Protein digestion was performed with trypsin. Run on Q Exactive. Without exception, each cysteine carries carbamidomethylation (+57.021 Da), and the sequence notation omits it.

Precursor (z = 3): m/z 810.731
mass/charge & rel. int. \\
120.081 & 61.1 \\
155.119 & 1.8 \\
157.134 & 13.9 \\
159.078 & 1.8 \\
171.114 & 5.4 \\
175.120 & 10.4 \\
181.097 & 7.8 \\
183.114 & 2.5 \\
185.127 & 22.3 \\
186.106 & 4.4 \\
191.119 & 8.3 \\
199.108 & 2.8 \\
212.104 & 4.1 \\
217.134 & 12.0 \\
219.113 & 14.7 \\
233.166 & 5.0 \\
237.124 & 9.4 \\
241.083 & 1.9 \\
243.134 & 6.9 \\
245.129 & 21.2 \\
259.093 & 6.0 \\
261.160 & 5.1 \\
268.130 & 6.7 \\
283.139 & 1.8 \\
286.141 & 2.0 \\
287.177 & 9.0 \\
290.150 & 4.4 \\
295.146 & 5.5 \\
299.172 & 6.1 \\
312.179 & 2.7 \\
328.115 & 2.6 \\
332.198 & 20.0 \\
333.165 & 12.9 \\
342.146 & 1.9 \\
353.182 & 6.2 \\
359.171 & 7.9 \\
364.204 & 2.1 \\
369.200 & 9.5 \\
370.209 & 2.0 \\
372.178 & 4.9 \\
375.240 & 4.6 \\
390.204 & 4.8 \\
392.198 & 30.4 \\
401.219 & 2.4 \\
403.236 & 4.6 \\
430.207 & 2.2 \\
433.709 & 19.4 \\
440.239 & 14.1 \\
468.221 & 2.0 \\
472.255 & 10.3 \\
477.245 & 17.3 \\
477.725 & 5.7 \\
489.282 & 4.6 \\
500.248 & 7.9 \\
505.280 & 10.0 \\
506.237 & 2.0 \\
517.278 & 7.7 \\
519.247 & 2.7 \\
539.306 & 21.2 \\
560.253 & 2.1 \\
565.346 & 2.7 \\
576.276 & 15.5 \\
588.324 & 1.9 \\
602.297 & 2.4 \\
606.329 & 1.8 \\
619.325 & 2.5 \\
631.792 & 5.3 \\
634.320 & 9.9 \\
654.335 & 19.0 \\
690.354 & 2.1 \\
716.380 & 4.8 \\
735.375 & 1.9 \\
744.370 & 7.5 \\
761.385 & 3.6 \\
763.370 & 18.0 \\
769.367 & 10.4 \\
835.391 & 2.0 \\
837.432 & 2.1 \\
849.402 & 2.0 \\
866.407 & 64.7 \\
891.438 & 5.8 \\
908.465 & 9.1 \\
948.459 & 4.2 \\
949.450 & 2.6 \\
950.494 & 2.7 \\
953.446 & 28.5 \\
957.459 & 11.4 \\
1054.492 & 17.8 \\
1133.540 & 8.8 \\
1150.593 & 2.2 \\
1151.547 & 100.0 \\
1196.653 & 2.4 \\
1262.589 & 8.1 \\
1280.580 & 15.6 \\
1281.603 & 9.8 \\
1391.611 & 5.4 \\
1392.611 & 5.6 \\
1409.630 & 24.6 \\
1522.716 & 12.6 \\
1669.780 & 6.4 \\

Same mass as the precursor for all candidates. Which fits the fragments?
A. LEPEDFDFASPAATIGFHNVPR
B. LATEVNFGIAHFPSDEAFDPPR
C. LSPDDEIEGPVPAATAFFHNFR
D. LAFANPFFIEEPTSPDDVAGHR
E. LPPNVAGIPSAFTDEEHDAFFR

D, which is LAFANPFFIEEPTSPDDVAGHR.

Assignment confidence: high
Explained peaks: y_11+ at 1151.547, y_8+ at 866.407, immonium F at 120.081, PFF internal at 392.198, y_9+ at 953.446, y_13+ at 1409.630, b_2+ at 185.127, y_5+ at 539.306, PF internal at 245.129, b_3+ at 332.198, y_8++ at 433.709, y_6+ at 654.335, PFFIEE internal at 763.370, y_10+ at 1054.492, y_12+ at 1280.580, y_11++ at 576.276, AF internal at 219.113, y_4+ at 440.239, a_2+ at 157.134, y_14+ at 1522.716, PF-CO internal at 217.134, y_17++ at 957.459, y_7+ at 769.367, y_1+ at 175.120, PFFI internal at 505.280, PFFIE internal at 634.320, y_3+ at 369.200, b_8+ at 908.465, y_11-H2O+ at 1133.540, AF-CO internal at 191.119, NPF internal at 359.171, b_5-NH3+ at 500.248, PT-H2O internal at 181.097, b_5+ at 517.278, b_7-NH3+ at 744.370, IE internal at 243.134, PTS-H2O internal at 268.130, y_15+ at 1669.780, EE internal at 259.093, b_8-NH3+ at 891.438, y_13-NH3+ at 1392.611, y_2-NH3+ at 295.146, y_13-H2O+ at 1391.611, VA internal at 171.114, y_12-H2O++ at 631.792, FI internal at 261.160, FI-CO internal at 233.166, IEE internal at 372.178, FIE internal at 390.204, a_5+ at 489.282, a_4+ at 375.240, b_4+ at 403.236, AFA internal at 290.150, y_17-H2O++ at 948.459, NP internal at 212.104, PT internal at 199.108, FIEE internal at 519.247, y_2+ at 312.179, PDD internal at 328.115, FANP internal at 430.207, b_10+ at 1150.593, NPFF internal at 506.237, y_15++ at 835.391, y_9-H2O++ at 468.221, PTS internal at 286.141, EE-H2O internal at 241.083, ANP internal at 283.139